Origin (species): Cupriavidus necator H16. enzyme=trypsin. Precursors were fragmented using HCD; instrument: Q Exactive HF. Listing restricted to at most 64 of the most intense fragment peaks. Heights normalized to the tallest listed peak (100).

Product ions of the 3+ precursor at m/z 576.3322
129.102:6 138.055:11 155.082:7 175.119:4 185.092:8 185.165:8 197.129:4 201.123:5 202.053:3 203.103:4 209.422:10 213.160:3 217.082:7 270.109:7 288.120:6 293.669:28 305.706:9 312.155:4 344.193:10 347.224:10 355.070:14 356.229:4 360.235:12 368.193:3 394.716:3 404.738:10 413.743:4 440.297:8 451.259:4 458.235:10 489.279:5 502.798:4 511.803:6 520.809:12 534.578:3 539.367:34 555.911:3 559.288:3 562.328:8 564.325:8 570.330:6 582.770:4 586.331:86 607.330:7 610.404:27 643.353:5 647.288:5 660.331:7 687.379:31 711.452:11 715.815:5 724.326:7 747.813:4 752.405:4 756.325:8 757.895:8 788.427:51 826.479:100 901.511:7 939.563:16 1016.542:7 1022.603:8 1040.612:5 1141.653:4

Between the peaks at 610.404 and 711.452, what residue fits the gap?
A difference of 101.048 is observed; it matches threonine (T), residue mass 101.048.

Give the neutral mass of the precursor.
From (m/z − 1.00728) × 3 we get 1725.975 Da.

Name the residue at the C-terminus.
Lysine, written K.

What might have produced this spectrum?
RVIAVATDITTPEGRK
Confidence: firm

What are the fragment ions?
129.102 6 y1-18
138.055 11 unassigned
155.082 7 unassigned
175.119 4 unassigned
185.092 8 internal TT-18
185.165 8 internal VI-28
197.129 4 unassigned
201.123 5 unassigned
202.053 3 unassigned
203.103 4 internal TT
209.422 10 unassigned
213.160 3 internal VI
217.082 7 internal TD
270.109 7 internal ATD-18
288.120 6 internal ATD
293.669 28 y5(2+)
305.706 9 b6(2+)
312.155 4 unassigned
344.193 10 y6(2+)
347.224 10 b7-18(2+)
355.070 14 unassigned
356.229 4 b7(2+)
360.235 12 y3
368.193 3 unassigned
394.716 3 y7(2+)
404.738 10 b8-18(2+)
413.743 4 b8(2+)
440.297 8 b4
451.259 4 y8(2+)
458.235 10 unassigned
489.279 5 y4
502.798 4 unassigned
511.803 6 b10-18(2+)
520.809 12 b10(2+)
534.578 3 unassigned
539.367 34 b5
555.911 3 unassigned
559.288 3 unassigned
562.328 8 b11-18(2+)
564.325 8 unassigned
570.330 6 p-18(3+)
582.770 4 unassigned
586.331 86 y5
607.330 7 unassigned
610.404 27 b6
643.353 5 unassigned
647.288 5 unassigned
660.331 7 unassigned
687.379 31 y6
711.452 11 b7
715.815 5 unassigned
724.326 7 unassigned
747.813 4 unassigned
752.405 4 unassigned
756.325 8 unassigned
757.895 8 unassigned
788.427 51 y7
826.479 100 b8
901.511 7 y8
939.563 16 b9
1016.542 7 y9
1022.603 8 b10-18
1040.612 5 b10
1141.653 4 b11

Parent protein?
Dehydrogenase with different specificities (Related to short-chain alcohol dehydrogenases) (H16_A0931, Q0KD44), residues 58 to 73.

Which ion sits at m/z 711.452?
For m/z 711.452, the assignment is b7: the first 7 residues (RVIAVAT), charge 1+.